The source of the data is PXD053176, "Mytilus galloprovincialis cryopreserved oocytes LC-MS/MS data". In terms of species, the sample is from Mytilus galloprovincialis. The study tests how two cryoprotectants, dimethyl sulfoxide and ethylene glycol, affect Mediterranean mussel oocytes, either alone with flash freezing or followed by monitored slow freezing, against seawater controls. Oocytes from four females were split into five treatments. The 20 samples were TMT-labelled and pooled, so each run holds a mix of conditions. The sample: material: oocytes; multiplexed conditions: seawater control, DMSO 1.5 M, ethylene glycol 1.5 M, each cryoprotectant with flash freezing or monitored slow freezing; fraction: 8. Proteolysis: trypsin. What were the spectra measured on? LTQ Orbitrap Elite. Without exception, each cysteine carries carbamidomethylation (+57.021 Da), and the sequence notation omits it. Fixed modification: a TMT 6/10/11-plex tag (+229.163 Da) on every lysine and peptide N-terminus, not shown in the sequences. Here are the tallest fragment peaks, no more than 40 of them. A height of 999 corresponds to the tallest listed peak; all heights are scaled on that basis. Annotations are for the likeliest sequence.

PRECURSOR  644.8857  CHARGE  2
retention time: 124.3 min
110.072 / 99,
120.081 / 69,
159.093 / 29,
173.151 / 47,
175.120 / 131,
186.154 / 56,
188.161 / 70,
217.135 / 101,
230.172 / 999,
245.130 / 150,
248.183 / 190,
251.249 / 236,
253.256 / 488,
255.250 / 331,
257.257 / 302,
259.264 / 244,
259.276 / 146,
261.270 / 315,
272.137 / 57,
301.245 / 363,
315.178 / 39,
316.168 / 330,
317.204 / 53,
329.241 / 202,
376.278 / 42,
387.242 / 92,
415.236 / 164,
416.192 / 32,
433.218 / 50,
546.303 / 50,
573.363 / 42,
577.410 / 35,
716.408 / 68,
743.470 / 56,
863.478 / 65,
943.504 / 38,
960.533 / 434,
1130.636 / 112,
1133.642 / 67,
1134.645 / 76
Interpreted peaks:
m/z 175.120: y1
m/z 433.218: y4
m/z 546.303: y5
m/z 716.408: y7
m/z 863.478: y8
m/z 960.533: y9
m/z 329.241: b1
m/z 573.363: b3
m/z 743.470: b5
m/z 272.137: y2-NH3
m/z 416.192: y4-NH3
m/z 943.504: y9-NH3
m/z 301.245: a1
m/z 316.168: int PFA
m/z 415.236: int PFAV
m/z 120.081: F immonium
m/z 230.172: intact tag
Peptide candidates:
#1 VPFAVIGSNR (prob. 0.99)
Modified residues: only the fixed ones | Chemical formula: C56[13C]4H98N15[15N]O15 | Mass error: +5.1 ppm | Backbone bonds with an ion: 6 of 9 | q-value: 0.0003 | From protein: Septin 7 (MGAL_10B012631, A0A8B6EAT0) | Position in protein: 390-399 | Residues the ladder does not order: A4-V5, G7-N9